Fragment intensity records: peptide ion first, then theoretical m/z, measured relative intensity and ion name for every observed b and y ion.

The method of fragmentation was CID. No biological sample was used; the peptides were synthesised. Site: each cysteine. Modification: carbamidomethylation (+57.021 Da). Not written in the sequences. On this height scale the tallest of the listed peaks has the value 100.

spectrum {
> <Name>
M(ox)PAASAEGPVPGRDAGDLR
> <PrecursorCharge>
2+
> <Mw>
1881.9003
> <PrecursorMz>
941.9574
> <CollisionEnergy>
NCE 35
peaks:
[288.2030, 59] y2
[316.1326, 1] b3
[387.1697, 1] b4
[403.2299, 1] y3
[460.2514, 1] y4
[474.2017, 1] b5
[478.7491, 1] y9++
[528.2833, 1] y10++
[531.2885, 42] y5
[545.2388, 2] b6
[605.3204, 15] y12++
[619.3033, 1] b13++
[646.3155, 4] y6
[674.2814, 9] b7
[705.3602, 1] y14++
[712.3354, 5] b15++
[731.3029, 1] b8
[740.8461, 1] b16++
[784.3948, 5] y16++
[819.9133, 66] y17++
[854.9016, 2] b18++
[927.4241, 7] b10
[956.4908, 4] y9
[1024.4768, 1] b11
[1055.5592, 1] y10
[1152.6119, 2] y11
[1209.6334, 29] y12
[1237.5994, 3] b13
[1338.6760, 1] y13
[1352.6263, 42] b14
[1409.7131, 1] y14
[1423.6635, 1] b15
[1480.6849, 1] b16
[1496.7452, 1] y15
[1567.7823, 1] y16
[1595.7118, 100] b17
[1638.8195, 1] y17
}

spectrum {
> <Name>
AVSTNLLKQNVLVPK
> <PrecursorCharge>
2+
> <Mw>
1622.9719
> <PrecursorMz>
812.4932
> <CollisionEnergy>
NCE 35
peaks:
[244.1656, 35] y2
[258.1448, 2] b3
[343.2340, 13] y3
[359.1925, 4] b4
[399.2476, 3] y7++
[414.2529, 2] b8++
[456.3181, 10] y4
[463.2951, 1] y8++
[473.2354, 4] b5
[478.2822, 2] b9++
[519.8372, 5] y9++
[535.3036, 7] b10++
[555.3865, 5] y5
[576.3792, 4] y10++
[584.8379, 25] b11++
[586.3195, 18] b6
[633.4006, 5] y11++
[641.3799, 15] b12++
[669.4294, 8] y6
[683.9245, 19] y12++
[699.4036, 12] b7
[727.4405, 18] y13++
[739.4405, 10] b14++
[776.9747, 13] y14++
[797.4880, 30] y7
[827.4985, 3] b8
[925.5829, 20] y8
[955.5571, 10] b9
[1038.6670, 18] y9
[1069.6000, 5] b10
[1151.7511, 5] y10
[1168.6685, 15] b11
[1265.7939, 8] y11
[1281.7526, 19] b12
[1366.8417, 2] y12
[1380.8209, 100] b13
[1453.8737, 1] y13
[1477.8737, 6] b14
[1552.9421, 1] y14
}

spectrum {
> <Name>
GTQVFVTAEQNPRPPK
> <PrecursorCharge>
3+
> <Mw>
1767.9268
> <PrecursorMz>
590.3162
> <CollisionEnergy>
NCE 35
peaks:
[171.1128, 1] y3++
[244.1656, 1] y2
[249.1634, 1] y4++
[287.1350, 6] b3
[297.6897, 1] y5++
[341.2183, 2] y3
[354.7112, 2] y6++
[386.2034, 9] b4
[418.7405, 1] y7++
[483.2618, 9] y8++
[497.3195, 2] y4
[518.7803, 10] y9++
[533.2719, 8] b5
[569.3042, 40] y10++
[594.3722, 1] y5
[618.8384, 29] y11++
[632.3402, 3] b6
[692.3726, 100] y12++
[708.4152, 3] y6
[714.8651, 3] b13++
[733.3879, 3] b7
[741.9068, 78] y13++
[763.3915, 2] b14++
[804.4250, 2] b8
[805.9361, 73] y14++
[836.4737, 1] y7
[933.4677, 1] b9
[965.5163, 1] y8
[1061.5262, 1] b10
[1175.5691, 1] b11
}

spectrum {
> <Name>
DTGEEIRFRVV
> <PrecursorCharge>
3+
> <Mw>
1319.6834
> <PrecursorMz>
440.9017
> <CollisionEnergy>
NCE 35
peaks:
[187.1315, 1] y3++
[217.0819, 14] b2
[217.1547, 14] y2
[260.6657, 1] y4++
[274.1034, 1] b3
[338.7163, 3] y5++
[373.2558, 1] y3
[395.2583, 20] y6++
[401.1905, 1] b7++
[403.1460, 7] b4
[459.7796, 9] y7++
[474.7247, 1] b8++
[520.3242, 1] y4
[524.3009, 7] y8++
[532.1885, 1] b5
[552.7753, 100] b9++
[552.8116, 100] y9++
[602.3094, 2] b10++
[603.3355, 3] y10++
[645.2726, 1] b6
[676.4253, 1] y5
[801.3737, 1] b7
[918.5519, 1] y7
[948.4421, 1] b8
}